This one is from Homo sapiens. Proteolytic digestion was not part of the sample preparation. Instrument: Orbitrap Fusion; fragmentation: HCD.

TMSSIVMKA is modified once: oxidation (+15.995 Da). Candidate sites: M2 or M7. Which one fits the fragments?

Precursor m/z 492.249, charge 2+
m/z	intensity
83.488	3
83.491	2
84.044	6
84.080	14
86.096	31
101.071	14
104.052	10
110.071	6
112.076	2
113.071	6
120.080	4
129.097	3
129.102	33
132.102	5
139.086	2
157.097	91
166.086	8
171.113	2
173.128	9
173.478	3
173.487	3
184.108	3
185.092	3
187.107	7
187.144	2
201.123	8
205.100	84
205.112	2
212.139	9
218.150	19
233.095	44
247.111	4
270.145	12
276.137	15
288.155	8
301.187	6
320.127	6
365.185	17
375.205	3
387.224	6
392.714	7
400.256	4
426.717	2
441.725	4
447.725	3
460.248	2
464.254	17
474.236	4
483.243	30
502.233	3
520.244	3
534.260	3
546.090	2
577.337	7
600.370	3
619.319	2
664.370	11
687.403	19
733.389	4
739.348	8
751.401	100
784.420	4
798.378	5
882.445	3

The site is M7: TMSSIVM[Oxidation]KA. For b2 at 233.095, y4 at 464.254 and y7 at 751.401, M7 gives a match and placement on M2 gives none.

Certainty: secure
Peaks accounted for: 84.08 [immonium K-NH3]; 86.10 [immonium L/I]; 104.05 [immonium M]; 201.12 [y2-NH3]; 205.10 [a2]; 218.15 [y2]; 233.10 [b2]; 247.11 [int(VM[Oxidation])]; 270.15 [int(SSI-H2O)]; 276.14 [int(M[Oxidation]K)]; 288.16 [int(SSI)]; 301.19 [y3-CH4SO]; 320.13 [b3]; 365.19 [y3]; 375.21 [int(VM[Oxidation]K)]; 387.22 [int(SSIV)]; 400.26 [y4-CH4SO]; 441.73 [y8 2+]; 447.73 [b8 2+]; 460.25 [parent-CH4SO 2+]; 464.25 [y4]; 483.24 [parent-H2O 2+]; 502.23 [b5-H2O]; 520.24 [b5]; 577.34 [y5]; 600.37 [y6-CH4SO]; 664.37 [y6]; 687.40 [y7-CH4SO]; 733.39 [y7-H2O]; 751.40 [y7]; 882.45 [y8]